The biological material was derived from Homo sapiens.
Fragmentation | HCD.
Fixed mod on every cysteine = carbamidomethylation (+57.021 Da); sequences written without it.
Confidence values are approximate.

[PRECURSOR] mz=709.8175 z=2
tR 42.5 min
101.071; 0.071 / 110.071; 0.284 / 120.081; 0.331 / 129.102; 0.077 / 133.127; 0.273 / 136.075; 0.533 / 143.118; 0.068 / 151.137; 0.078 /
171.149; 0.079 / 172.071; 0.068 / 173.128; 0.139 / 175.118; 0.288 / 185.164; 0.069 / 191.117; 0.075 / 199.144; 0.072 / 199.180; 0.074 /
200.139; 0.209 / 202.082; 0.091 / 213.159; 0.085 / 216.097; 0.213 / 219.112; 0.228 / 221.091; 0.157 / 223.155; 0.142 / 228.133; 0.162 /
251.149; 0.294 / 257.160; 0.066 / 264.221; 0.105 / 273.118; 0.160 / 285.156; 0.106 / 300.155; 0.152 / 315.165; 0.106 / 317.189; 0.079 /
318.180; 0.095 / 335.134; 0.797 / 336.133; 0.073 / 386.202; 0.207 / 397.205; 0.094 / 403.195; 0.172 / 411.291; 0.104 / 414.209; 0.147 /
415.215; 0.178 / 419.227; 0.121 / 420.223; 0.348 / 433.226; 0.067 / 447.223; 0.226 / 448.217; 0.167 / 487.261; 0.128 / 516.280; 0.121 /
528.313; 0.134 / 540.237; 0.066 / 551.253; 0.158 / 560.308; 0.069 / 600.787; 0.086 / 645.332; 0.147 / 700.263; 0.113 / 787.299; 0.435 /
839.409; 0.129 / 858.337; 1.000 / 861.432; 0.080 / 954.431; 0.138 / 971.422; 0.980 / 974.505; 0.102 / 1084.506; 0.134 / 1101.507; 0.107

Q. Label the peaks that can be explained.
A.
m/z 858.337: y_7
m/z 971.422: y_8
m/z 335.134: b_3
m/z 136.075: Y immonium
m/z 787.299: y_6
m/z 420.223: a_4
m/z 175.118: y_1
m/z 200.139: internal NI-28
m/z 448.217: b_4
m/z 228.133: internal NI
m/z 273.118: y_2-17
m/z 221.091: b_2
m/z 1084.506: y_9
m/z 700.263: y_5
m/z 285.156: internal GNI
m/z 172.071: internal GN
m/z 540.237: y_4

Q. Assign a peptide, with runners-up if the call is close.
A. YGNILASCSYDR
P(correct): 0.90
Lower-ranked matches: nothing close

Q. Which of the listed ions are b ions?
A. b2, b3 and b4.

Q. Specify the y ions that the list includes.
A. y1, y4, y5, y6, y7, y8 and y9.

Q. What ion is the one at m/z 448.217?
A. m/z 448.217 corresponds to b_4, i.e. the first 4 residues (YGNI), charge 1+.

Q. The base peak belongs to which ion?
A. m/z 858.337 is identified as y_7, representing the last 7 residues (ASCSYDR), charge 1+.